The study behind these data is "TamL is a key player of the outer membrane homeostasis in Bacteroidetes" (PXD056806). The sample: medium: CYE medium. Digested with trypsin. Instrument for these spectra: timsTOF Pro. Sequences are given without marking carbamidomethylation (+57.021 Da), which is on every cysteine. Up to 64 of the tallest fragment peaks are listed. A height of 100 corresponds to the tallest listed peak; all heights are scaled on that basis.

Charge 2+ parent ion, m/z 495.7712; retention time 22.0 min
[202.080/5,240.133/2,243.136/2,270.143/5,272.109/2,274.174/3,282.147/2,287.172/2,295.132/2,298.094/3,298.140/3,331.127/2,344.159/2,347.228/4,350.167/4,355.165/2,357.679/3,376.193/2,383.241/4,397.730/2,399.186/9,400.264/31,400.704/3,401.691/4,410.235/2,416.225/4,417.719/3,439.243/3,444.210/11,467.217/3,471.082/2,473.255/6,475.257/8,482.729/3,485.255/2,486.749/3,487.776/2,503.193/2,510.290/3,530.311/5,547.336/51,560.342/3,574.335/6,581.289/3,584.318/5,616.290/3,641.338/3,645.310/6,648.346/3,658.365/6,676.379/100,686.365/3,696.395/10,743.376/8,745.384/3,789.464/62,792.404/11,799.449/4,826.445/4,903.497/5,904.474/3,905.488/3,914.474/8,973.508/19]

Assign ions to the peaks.
400.264 is y3 +PKR | 547.336 is y4 +F | 274.174 is y4++ | 676.379 is y5 +E | 789.464 is y6 +I | 903.497 is y7 +N | 202.080 is b2 +SN | 444.210 is b4 +IE | 383.241 is y3-NH3 | 530.311 is y4-NH3 | 658.365 is y5-H2O | 298.140 is b3-NH3 | 287.172 is a3 | 243.136 is IE internal

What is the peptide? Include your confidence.
SNIEFPKR
Match confidence: firm

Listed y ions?
y3, y4, y5, y6 and y7.

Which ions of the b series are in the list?
b2 and b4.

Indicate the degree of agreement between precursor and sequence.
Taking 495.7720 as the calculated m/z, the error equals -1.6 ppm.

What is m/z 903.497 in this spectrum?
The identity of the m/z 903.497 peak is y7: the last 7 residues (NIEFPKR), charge 1+.